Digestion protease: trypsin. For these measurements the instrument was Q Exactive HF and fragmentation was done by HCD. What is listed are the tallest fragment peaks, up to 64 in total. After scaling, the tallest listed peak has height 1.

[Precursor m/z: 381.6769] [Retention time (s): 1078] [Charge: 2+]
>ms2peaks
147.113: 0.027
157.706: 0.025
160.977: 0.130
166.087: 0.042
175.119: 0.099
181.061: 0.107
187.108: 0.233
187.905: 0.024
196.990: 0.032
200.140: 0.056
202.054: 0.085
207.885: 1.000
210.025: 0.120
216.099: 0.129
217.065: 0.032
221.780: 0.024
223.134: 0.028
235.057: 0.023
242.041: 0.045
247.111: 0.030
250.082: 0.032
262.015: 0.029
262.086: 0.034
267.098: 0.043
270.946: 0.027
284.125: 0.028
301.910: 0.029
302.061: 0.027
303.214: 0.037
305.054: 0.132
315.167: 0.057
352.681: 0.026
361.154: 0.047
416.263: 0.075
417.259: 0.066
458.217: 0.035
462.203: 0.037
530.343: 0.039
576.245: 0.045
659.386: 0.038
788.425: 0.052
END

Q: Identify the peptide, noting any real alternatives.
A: SQVM[Oxidation]NPA - 95%

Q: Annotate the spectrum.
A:
- 187.108: y2
- 216.099: b2
- 315.167: b3
- 462.203: b4
- 576.245: b5
- 284.125: y3-NH3

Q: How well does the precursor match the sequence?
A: Error in ppm: +1.9 (calculated m/z 381.6762).

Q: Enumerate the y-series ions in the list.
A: y2.

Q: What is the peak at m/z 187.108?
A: m/z 187.108 is identified as y2, representing the last 2 residues (PA), charge 1+.